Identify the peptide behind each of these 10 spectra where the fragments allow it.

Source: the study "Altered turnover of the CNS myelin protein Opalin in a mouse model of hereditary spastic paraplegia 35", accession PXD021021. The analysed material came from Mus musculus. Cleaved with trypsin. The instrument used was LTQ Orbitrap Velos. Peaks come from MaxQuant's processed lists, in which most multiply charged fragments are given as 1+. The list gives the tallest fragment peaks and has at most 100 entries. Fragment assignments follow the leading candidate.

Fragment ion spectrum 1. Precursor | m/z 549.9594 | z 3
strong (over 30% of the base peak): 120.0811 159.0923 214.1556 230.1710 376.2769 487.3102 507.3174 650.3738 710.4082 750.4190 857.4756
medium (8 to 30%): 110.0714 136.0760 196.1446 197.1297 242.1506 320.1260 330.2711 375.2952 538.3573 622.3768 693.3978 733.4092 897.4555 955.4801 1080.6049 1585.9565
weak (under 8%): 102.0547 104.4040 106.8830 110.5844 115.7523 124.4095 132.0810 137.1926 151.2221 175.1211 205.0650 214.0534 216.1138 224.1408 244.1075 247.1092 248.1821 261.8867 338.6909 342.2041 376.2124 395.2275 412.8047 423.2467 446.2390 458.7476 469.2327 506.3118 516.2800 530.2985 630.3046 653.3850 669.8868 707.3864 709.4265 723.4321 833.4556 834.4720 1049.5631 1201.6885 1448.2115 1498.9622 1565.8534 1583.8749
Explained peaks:
- y1, 376.28
- y2, 507.32
- y3, 693.40
- y4, 750.42
- y5, 897.46
- b2, 487.31
- b3, 650.37
- b4^2, 376.21
- b6, 955.48
- y3-NH3^2, 338.69
- y5-CH4SO, 833.46
- b4-H2O, 733.41
- b6-H2O^2, 469.23
- a1, 330.27
- a3, 622.38
- int M[Oxidation]G, 205.07
- int GW-CO, 216.11
- int GW, 244.11
- imm. E, 102.05
- imm. Y, 136.08
- imm. W, 159.09
- cleaved tag, 230.17
Interpretation: K[TMT6plex]EYTM[Oxidation]GWMK[TMT6plex]
Posterior probability: 95%
Matched intensity: 57%
Source protein: NAD-dependent protein deacetylase sirtuin-2 (Sirt2, Q8VDQ8)

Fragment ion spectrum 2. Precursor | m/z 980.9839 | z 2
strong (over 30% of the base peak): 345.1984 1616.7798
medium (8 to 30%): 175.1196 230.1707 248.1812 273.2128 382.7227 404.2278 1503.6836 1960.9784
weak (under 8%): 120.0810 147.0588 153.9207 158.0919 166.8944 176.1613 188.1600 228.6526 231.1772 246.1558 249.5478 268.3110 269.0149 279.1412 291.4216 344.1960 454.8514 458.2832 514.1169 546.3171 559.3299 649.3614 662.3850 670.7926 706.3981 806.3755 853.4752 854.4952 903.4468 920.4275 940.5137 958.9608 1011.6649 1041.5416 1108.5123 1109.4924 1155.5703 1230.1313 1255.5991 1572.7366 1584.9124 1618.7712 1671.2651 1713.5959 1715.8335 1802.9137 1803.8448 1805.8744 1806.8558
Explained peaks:
- y1, 175.12
- y2, 246.16
- y4, 404.23
- y7, 806.38
- y8, 920.43
- y10, 1108.51
- y13, 1503.68
- y14, 1616.78
- b1, 345.20
- b2, 458.28
- b3, 559.33
- b4, 706.40
- b5, 853.48
- b6, 940.51
- b7, 1041.54
- b13, 1715.83
- y1-NH3, 158.09
- prec, 1960.98
- imm. F, 120.08
- cleaved tag, 230.17
Interpretation: [TMT6plex]-N[Deamidated]ITFFSTNC[Propionamide]VEGTAR
Posterior probability: 99%
Matched intensity: 62%
Source protein: Sodium/potassium-transporting ATPase subunit alpha-3 (Atp1a3, Q6PIC6)

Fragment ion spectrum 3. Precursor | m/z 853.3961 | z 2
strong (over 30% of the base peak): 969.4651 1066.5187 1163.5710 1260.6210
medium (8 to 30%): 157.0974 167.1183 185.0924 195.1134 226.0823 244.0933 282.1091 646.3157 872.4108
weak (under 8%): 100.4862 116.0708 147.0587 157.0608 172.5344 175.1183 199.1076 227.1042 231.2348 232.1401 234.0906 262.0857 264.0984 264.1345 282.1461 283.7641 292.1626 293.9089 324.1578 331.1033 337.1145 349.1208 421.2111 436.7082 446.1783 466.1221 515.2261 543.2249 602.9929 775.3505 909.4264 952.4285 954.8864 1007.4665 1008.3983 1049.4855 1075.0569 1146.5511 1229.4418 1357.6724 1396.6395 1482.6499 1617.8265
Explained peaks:
- y1, 175.12
- y2, 232.14
- y6, 646.32
- y7, 775.35
- y8, 872.41
- y8^2, 436.71
- y9, 969.47
- y10, 1066.52
- y11, 1163.57
- y12, 1260.62
- y13, 1357.67
- b2, 262.09
- b3, 349.12
- b5, 543.22
- y9-NH3, 952.43
- y10-NH3, 1049.49
- y11-NH3, 1146.55
- b3-H2O, 331.10
- a2, 234.09
- a5, 515.23
- int SP-CO, 157.10
- int PP-CO, 167.12
- int SP, 185.09
- int PP, 195.11
- int PT, 199.11
- int PE, 227.10
- int SPP-H2O, 264.13
- int SPP, 282.15
- int PPE, 324.16
- int PPPE, 421.21
Interpretation: SC[Propionamide]SPPPPPPEPTSEGR
Posterior probability: 99%
Matched intensity: 86%
Source protein: Breast carcinoma-amplified sequence 1 homolog (Bcas1, Q80YN3)

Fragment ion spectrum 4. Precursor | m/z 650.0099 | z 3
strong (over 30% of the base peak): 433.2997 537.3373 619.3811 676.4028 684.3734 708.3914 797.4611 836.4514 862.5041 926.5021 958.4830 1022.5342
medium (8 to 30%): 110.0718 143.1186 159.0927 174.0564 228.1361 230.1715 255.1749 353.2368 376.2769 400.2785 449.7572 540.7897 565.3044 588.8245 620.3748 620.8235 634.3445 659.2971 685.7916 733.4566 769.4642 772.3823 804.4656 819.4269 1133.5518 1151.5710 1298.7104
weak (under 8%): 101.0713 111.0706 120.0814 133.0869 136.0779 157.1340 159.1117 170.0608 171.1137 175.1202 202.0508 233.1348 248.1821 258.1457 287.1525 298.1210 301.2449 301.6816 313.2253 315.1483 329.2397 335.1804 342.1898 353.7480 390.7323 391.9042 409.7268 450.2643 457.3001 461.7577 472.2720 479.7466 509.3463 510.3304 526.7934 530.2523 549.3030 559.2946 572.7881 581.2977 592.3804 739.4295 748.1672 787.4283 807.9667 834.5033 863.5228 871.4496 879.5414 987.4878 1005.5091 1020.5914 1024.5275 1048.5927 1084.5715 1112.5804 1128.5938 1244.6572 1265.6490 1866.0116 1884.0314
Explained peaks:
- y1, 376.28
- y2, 433.30
- y4, 708.39
- y5, 836.45
- y6, 1022.53
- y7, 1151.57
- b1, 329.24
- b2, 400.28
- b3, 537.34
- b4, 684.37
- b5, 797.46
- b6, 926.50
- b7, 1112.58
- b8^2, 620.82
- y3-NH3, 634.34
- y5-NH3, 819.43
- y6-NH3, 1005.51
- b4-CH4SO, 620.37
- b5-CH4SO, 733.46
- b6-CH4SO, 862.50
- a1, 301.24
- a3, 509.35
- a5, 769.46
- int WQ-CO, 287.15
- int WQ, 315.15
- imm. Q, 101.07
- imm. H, 110.07
- imm. W, 159.09
- cleaved tag, 230.17
Interpretation: [TMT6plex]-VAHM[Oxidation]IEWQGW[Dioxidation]GK[TMT6plex]
Posterior probability: 60%
Runners-up: [TMT6plex]-VAHM[Oxidation]IEW[Dioxidation]QGWGK[TMT6plex], 10%; another sequence or form, 30%

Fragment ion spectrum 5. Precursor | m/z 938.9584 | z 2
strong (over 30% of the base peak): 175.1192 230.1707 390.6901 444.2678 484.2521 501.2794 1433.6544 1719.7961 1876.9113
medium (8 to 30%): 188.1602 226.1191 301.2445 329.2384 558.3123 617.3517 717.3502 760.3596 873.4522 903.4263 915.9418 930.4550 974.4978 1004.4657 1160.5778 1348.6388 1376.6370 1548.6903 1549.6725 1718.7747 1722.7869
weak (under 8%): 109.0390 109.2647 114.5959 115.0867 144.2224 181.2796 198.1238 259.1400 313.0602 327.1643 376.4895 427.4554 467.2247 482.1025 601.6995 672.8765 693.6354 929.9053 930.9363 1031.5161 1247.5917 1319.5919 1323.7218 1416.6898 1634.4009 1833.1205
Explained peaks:
- y1, 175.12
- y4, 501.28
- y6, 717.35
- y8, 903.43
- y9, 1004.47
- y12, 1319.59
- y13, 1433.65
- y14, 1548.69
- b1, 329.24
- b2, 444.27
- b3, 558.31
- b5, 760.36
- b6, 873.45
- b7, 974.50
- b8, 1031.52
- b9, 1160.58
- b10, 1247.59
- b11, 1376.64
- y2-NH3, 259.14
- y4-NH3, 484.25
- a1, 301.24
- a11, 1348.64
- prec-NH3^2, 930.46
- prec, 1876.91
- int PQ-CO, 198.12
- int PQ, 226.12
- int PQT, 327.16
- cleaved tag, 230.17
Interpretation: [TMT6plex]-VDNS[Formyl]SLTGESEPQTR
Posterior probability: 45%
Runners-up: [TMT6plex]-VDNSS[Formyl]LTGESEPQTR, 45%

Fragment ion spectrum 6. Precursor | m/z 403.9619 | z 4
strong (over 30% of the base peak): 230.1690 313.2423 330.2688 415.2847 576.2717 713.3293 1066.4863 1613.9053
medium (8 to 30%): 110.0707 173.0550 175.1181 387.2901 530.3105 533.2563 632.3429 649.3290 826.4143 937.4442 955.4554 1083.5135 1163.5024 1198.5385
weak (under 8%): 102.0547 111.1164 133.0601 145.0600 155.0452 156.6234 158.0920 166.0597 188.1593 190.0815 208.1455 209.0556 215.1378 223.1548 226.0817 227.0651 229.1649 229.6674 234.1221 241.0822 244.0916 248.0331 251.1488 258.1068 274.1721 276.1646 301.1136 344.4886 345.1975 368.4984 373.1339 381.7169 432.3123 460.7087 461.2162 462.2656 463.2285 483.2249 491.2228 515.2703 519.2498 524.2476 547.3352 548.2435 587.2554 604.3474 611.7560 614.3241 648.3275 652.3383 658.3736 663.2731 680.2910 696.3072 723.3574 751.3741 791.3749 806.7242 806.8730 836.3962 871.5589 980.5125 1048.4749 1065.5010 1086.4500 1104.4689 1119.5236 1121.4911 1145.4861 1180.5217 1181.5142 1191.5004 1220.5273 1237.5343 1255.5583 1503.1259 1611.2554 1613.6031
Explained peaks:
- y1, 175.12
- y2, 276.16
- y4, 519.25
- y5, 576.27
- y6, 713.33
- y7, 826.41
- y8, 955.46
- y9, 1083.51
- y10, 1198.54
- y11, 1255.56
- b2, 415.28
- b2^2, 208.15
- b3, 530.31
- b4, 658.37
- y1-NH3, 158.09
- y6-NH3, 696.31
- y8-H2O, 937.44
- y9-H2O, 1065.50
- y9-NH3, 1066.49
- y9-H2O^2, 533.26
- y10-H2O, 1180.52
- y10-NH3, 1181.51
- a1, 330.27
- a2, 387.29
- int GD-CO, 145.06
- int GD, 173.06
- int LH-CO, 223.15
- int DQ, 244.09
- int LH, 251.15
- int QE, 258.11
- int GDQ, 301.11
- int DQE, 373.13
- imm. E, 102.05
- imm. H, 110.07
- cleaved tag, 230.17
Interpretation: K[TMT6plex]GDQELHGDQTR
Posterior probability: 90%
Runners-up: [TMT6plex]-KGDQELHGDQTR, 10%
Matched intensity: 67%
Source protein: Cell adhesion molecule 3 (Cadm3, Q99N28)

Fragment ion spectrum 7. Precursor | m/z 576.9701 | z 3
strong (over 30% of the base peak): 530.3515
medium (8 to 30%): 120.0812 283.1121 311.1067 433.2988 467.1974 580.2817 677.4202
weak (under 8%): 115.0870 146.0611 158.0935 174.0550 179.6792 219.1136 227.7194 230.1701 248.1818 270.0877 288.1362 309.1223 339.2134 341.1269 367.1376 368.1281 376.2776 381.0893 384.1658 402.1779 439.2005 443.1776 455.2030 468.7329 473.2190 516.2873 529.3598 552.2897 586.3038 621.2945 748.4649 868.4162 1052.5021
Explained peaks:
- y1, 376.28
- y2, 433.30
- y4, 677.42
- y4^2, 339.21
- b5, 467.20
- b6, 580.28
- b10, 1052.50
- y3-NH3, 529.36
- a5, 439.20
- a6, 552.29
- cleaved tag, 230.17
Interpretation: HGSANINDRSMLGK[TMT6plex]
Posterior probability: 45%
Runners-up: another sequence or form, 55%

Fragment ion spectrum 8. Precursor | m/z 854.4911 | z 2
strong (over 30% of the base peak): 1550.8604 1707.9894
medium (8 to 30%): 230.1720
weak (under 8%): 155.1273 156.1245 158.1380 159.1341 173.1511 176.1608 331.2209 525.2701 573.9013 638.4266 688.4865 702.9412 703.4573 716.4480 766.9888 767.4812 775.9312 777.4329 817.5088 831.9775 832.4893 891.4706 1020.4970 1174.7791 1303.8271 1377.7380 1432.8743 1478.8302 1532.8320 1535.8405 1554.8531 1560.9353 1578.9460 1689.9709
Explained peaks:
- y5, 891.47
- y6, 1020.50
- b1, 331.22
- b2, 688.49
- b3, 817.51
- b4, 1174.78
- b5, 1303.83
- b6, 1432.87
- b7, 1560.94
- prec, 1707.99
- cleaved tag, 230.17
Interpretation: [TMT6plex]-TK[TMT6plex]EK[TMT6plex]EEQQ[Deamidated]
Posterior probability: 85%
Runners-up: another sequence or form, 15%
Matched intensity: 50%
Source protein: NAD-dependent protein deacetylase sirtuin-2 (Sirt2, Q8VDQ8)

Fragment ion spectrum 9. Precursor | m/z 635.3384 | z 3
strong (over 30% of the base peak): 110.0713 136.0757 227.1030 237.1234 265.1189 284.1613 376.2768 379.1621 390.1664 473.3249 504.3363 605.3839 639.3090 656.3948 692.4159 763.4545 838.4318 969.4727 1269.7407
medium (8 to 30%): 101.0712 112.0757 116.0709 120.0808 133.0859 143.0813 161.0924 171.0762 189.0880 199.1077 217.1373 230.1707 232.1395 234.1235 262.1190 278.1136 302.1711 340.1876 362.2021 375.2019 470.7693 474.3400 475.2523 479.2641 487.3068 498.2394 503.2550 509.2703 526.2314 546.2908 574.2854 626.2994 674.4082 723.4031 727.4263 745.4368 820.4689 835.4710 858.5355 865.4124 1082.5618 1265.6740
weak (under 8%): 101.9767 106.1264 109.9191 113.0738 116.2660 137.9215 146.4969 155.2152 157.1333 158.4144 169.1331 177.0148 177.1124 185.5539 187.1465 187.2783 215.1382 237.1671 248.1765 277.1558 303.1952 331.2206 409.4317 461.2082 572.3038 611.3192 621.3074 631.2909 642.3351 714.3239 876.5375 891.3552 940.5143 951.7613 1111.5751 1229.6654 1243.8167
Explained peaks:
- y1, 376.28
- y2, 504.34
- y3, 605.38
- y3^2, 303.20
- y4, 692.42
- y5, 763.45
- y6, 876.54
- b2, 265.12
- b3, 379.16
- b4, 526.23
- b5, 639.31
- b7, 865.41
- y2-NH3, 487.31
- y4-H2O, 674.41
- y5-H2O, 745.44
- b5-H2O, 621.31
- a2, 237.12
- a4, 498.24
- a5, 611.32
- int LPE, 340.19
- int NFL, 375.20
- int PEY, 390.17
- int LPEY, 503.26
- int PEYLA, 574.29
- imm. Q, 101.07
- imm. F, 120.08
- imm. Y, 136.08
- cleaved tag, 230.17
Interpretation: TYNFLPEYLASTQK[TMT6plex]
Posterior probability: 99%
Matched intensity: 47%
Source protein: Leukocyte elastase inhibitor A (Serpinb1a, Q9D154)

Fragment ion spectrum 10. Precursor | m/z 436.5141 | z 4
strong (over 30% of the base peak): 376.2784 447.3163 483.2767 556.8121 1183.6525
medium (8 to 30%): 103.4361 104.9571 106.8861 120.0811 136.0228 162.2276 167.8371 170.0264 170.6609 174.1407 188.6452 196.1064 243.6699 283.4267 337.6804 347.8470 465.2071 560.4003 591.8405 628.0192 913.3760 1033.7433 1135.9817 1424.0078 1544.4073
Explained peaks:
- y1, 376.28
- y1^2, 188.65
- y2, 447.32
- y3, 560.40
- b6^2, 483.28
- b7^2, 556.81
- b8, 1183.65
- imm. F, 120.08
Interpretation: K[TMT6plex]HPEPFFALAK[TMT6plex]
Posterior probability: 55%
Runners-up: [TMT6plex]-KHPEPFFALAK[TMT6plex], 30%; another sequence or form, 15%
Source protein: NAD-dependent protein deacetylase sirtuin-2 (Sirt2, Q8VDQ8)